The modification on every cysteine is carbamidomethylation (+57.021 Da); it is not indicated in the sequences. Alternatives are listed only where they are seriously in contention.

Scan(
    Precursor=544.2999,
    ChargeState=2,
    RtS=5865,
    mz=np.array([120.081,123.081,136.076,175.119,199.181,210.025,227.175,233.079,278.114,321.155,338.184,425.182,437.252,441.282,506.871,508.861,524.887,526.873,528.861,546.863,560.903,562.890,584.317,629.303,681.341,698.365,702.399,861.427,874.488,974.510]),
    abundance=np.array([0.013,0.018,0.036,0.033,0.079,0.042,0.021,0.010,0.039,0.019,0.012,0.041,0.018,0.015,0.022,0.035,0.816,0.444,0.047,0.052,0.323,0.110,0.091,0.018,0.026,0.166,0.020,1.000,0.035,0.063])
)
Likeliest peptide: LIYNFVYR [almost certain]
PTMs: none; Elemental formula: C54H78N12O12; Precursor mass error: -0.9 ppm; Explained intensity: 45%; Bonds covered: 7 of 7; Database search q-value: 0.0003; Species: Chlamydomonas reinhardtii; Precursor neutral mass: 1086.585 Da; Residues whose order the peaks leave open: none
Fragment assignments: y1 +R = 175.12, y2 +Y = 338.18, y3 +V = 437.25, y4 +F = 584.32, y5 +N = 698.37, y6 +Y = 861.43, y7 +I = 974.51, b2 +LI = 227.18, y2-NH3 = 321.16, y5-NH3 = 681.34, a2 = 199.18, int(YN) = 278.11, int(YNF) = 425.18, immonium F = 120.08, immonium Y = 136.08

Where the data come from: The biological source of the sample is Chlamydomonas reinhardtii. Sample conditions: material: isolated lipid droplets; treatment: nitrogen starvation; genotype: wild type. For digestion, trypsin was used. What were the spectra measured on? Q Exactive HF.